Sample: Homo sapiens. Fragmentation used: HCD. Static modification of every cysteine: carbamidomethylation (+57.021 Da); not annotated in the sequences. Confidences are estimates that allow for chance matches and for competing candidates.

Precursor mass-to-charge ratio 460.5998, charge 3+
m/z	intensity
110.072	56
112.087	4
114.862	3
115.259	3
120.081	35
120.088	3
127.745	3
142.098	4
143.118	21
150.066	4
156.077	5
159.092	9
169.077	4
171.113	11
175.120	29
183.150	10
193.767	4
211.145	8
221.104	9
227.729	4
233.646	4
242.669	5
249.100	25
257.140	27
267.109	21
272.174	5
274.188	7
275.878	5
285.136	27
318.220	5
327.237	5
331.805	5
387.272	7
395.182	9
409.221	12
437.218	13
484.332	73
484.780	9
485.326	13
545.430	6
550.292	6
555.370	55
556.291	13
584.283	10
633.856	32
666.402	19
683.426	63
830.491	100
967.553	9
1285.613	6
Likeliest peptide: LGLEHFQAPLVR
Reliability: 99%
Lower-ranked matches: -
PTMs: none
Monoisotopic mass: 1378.7721 Da
Precursor error: +3.9 ppm
Protein's organism: Homo sapiens
Neutral mass: 1378.778 Da
Peak labels: 175.120 = y1; 274.188 = y2; 387.272 = y3; 484.332 = y4; 242.669 = y4++; 555.370 = y5; 683.426 = y6; 830.491 = y7; 967.553 = y8; 633.856 = y11++; 171.113 = b2; 550.292 = b5; 666.402 = y6-NH3; 143.118 = a2; 183.150 = int PL-CO; 211.145 = int PL; 249.100 = int EH-H2O; 257.140 = int HF-CO; 267.109 = int EH; 285.136 = int HF; 437.218 = int GLEH; 110.072 = imm. H; 112.087 = imm. R-NH3; 120.081 = imm. F